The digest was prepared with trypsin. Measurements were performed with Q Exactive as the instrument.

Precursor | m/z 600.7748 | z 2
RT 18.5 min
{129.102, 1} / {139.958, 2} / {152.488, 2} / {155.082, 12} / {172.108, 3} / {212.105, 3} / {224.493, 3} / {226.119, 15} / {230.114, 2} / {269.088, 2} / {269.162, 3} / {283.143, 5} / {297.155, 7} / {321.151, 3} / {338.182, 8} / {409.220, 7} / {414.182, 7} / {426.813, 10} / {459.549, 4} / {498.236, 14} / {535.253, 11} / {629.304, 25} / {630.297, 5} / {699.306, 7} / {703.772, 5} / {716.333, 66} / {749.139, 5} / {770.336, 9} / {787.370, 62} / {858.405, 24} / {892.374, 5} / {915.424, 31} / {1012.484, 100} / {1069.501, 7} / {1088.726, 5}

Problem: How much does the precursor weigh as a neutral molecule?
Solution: The expression (m/z − 1.00728) × 2 evaluates to 1199.535 Da.

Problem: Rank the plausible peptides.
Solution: MGPGAASGGERPN
Match confidence: confident, 99%

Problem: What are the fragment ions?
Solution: 230.114 [y2]; 629.304 [y6]; 716.333 [y7]; 787.370 [y8]; 858.405 [y9]; 915.424 [y10]; 1012.484 [y11]; 1069.501 [y12]; 535.253 [y12++]; 414.182 [b5]; 212.105 [y2-H2O]; 498.236 [y4-NH3]; 699.306 [y7-NH3]; 770.336 [y8-NH3]; 155.082 [internal GP]; 226.119 [internal PGA]; 283.143 [internal GPGA]; 297.155 [internal PGAA]